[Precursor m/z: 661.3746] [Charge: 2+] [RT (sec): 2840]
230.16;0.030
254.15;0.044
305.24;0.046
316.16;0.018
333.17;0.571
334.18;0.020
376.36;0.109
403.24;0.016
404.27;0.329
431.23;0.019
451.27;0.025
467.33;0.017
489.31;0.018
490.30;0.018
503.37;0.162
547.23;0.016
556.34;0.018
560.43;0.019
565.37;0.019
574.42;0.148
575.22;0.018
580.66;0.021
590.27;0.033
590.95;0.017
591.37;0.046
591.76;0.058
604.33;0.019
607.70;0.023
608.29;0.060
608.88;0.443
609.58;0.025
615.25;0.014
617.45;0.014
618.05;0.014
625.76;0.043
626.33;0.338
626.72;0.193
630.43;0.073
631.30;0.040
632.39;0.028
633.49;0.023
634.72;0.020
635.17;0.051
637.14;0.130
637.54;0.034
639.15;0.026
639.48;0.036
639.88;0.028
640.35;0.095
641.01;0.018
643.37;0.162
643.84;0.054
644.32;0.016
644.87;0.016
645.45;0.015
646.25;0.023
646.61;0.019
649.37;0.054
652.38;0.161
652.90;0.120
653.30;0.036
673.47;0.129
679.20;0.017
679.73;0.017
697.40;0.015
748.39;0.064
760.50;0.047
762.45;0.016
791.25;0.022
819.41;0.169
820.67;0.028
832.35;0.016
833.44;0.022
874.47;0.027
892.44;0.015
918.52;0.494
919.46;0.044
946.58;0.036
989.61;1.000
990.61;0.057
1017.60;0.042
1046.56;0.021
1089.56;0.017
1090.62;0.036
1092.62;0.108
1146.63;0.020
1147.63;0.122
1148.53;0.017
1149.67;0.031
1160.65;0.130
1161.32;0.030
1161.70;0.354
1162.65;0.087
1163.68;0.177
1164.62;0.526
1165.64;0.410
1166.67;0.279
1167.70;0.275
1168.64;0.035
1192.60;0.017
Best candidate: [TMTpro]-VVAVSNDGTR
Reliability: 99%
Formula: C49[13C]7H97N15[15N]2O19; Theoretical neutral mass: 1320.7322 Da; Error: +1.8 ppm; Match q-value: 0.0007; Precursor neutral mass: 1320.735 Da; Order taken from the database: none
Peak annotations: 333.17: y3; 376.36: a1; 404.27: b1; 503.37: b2; 574.42: b3; 649.37: y6; 652.38: p-H2O++; 673.47: b4; 748.39: y7; 760.50: b5; 819.41: y8; 874.47: b6; 918.52: y9; 919.46: y9 13C; 989.61: b7; 990.61: b7 13C; 1046.56: b8; 1147.63: b9; 1148.53: b9 13C

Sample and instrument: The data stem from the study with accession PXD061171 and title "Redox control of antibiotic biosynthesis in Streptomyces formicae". Sample origin: Streptomyces formicae. The sample: material: whole-cell biomass; medium: SFM agar; time: 5 days growth. Digest: trypsin. Instrument = Orbitrap Eclipse; fragmentation = CID. MS2 resolution: low (0.5 m/z tolerance).